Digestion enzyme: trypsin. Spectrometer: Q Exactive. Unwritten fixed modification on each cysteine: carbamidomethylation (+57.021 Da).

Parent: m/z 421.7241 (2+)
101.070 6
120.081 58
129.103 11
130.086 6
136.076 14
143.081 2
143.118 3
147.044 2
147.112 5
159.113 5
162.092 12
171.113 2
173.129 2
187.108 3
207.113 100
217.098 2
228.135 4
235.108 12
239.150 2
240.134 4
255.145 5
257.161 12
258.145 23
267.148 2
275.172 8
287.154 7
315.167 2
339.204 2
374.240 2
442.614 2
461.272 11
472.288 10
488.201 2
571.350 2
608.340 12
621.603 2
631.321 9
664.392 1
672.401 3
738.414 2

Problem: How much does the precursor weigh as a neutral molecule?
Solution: Neutral mass: 841.434 Da; formula: (m/z − 1.00728) × 2.

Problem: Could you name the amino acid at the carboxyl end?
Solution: Lysine (K)

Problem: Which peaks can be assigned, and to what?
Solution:
* 147.11 = y1
* 275.17 = y2
* 374.24 = y3
* 461.27 = y4
* 608.34 = y5
* 235.11 = b2
* 129.10 = y1-H2O
* 130.09 = y1-NH3
* 257.16 = y2-H2O
* 258.15 = y2-NH3
* 217.10 = b2-H2O
* 207.11 = a2
* 159.11 = internal SV-CO
* 187.11 = internal SV
* 228.14 = internal VQ
* 315.17 = internal SVQ
* 101.07 = Imm-Q
* 120.08 = Imm-F

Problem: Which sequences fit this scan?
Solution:
* SFFSVQK (secure, 99%)

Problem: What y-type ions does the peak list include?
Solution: y1, y2, y3, y4 and y5.

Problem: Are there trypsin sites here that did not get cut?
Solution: None were missed.

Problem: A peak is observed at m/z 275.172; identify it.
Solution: The peak at m/z 275.172 comes from y2, that is, the last 2 residues (QK), charge 1+.

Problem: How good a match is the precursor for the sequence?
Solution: The m/z calculates to 421.7240, so the error is +0.3 ppm.